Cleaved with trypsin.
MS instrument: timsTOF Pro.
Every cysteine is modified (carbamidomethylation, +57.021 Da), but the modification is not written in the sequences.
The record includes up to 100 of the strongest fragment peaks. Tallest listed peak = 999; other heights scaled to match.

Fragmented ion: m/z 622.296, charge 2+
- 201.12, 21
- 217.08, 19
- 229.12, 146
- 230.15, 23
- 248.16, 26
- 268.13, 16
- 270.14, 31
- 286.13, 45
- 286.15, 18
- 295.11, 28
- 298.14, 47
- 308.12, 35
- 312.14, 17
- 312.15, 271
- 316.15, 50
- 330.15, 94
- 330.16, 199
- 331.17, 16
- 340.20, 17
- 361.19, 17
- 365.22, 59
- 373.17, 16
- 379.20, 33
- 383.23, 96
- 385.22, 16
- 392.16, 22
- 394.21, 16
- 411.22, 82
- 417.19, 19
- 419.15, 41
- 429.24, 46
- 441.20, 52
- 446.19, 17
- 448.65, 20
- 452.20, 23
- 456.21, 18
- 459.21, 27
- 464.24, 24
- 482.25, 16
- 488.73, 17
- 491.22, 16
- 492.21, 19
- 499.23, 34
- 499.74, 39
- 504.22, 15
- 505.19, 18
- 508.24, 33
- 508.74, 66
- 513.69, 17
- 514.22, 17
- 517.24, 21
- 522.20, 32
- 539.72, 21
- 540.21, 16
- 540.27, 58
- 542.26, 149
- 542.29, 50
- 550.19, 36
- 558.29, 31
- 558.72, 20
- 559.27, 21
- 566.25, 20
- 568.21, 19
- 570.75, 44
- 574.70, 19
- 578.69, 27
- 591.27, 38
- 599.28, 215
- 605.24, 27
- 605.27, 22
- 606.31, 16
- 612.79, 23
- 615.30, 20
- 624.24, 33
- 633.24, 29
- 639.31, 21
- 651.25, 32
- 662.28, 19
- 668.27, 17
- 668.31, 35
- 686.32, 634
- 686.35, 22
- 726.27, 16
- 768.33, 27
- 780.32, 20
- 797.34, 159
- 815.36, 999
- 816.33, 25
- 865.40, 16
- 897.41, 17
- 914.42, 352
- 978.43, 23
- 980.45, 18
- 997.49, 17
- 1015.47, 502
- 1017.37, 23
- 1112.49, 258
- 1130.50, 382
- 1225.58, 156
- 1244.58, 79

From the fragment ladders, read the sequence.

Given a precursor m/z of 622.296 and a charge of 2+, the neutral mass equals 1242.577 Da.

y ladder, starting at 19.018 for water plus a proton, read from the C-terminus:
y2 248.16: +229.14 = possibly K + T
y3 379.20: +131.04 = M
y4 542.26: +163.06 = Y
y5 599.28: +57.02 = G
y6 686.32: +87.04 = S
y7 815.36: +129.04 = E
y8 914.42: +99.06 = V
y9 1015.47: +101.05 = T
y10 1130.50: +115.03 = D
Final y -> MH+: 113.08 = L/I

Reading the b ions from the N-terminus, with a proton (1.007) as the start:
b2 229.12: +228.11 = possibly D + L/I, or E + V, or M + P
b3 330.16: +101.04 = T
b4 429.24: +99.08 = V
b ion 865.40: +436.16 = residues not identified by this step
The whole peptide (MH+ - H2O) lies 360.17 above the last b ion, matching residues not identified by this step

Reading, N- to C-terminus: LDTVESGYM[229.14] (unresolved stretches are given as masses). I and L are not distinguished.

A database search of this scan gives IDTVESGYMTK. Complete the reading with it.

Gap 229.14 -> TK (229.143)
Total: 1242.580 Da calculated, 1242.577 Da from the precursor.

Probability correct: 99%
Peak annotations: y2 at 248.16, y3 at 379.20, y4 at 542.26, y5 at 599.28, y6 at 686.32, y7 at 815.36, y8 at 914.42, y9 at 1015.47, y9++ at 508.24, y10 at 1130.50, b2 at 229.12, b3 at 330.16, b4 at 429.24, b8 at 865.40, y2-H2O at 230.15, y3-H2O at 361.19, y6-H2O at 668.31, y7-H2O at 797.34, y9-H2O++ at 499.23, y9-NH3++ at 499.74, y10-H2O at 1112.49, b3-H2O at 312.15, b4-H2O at 411.22, b5-H2O at 540.27, b9-H2O at 978.43, a2 at 201.12, int(DTV-H2O) at 298.14, int(SGY) at 308.12, int(DTV) at 316.15, int(TVES) at 417.19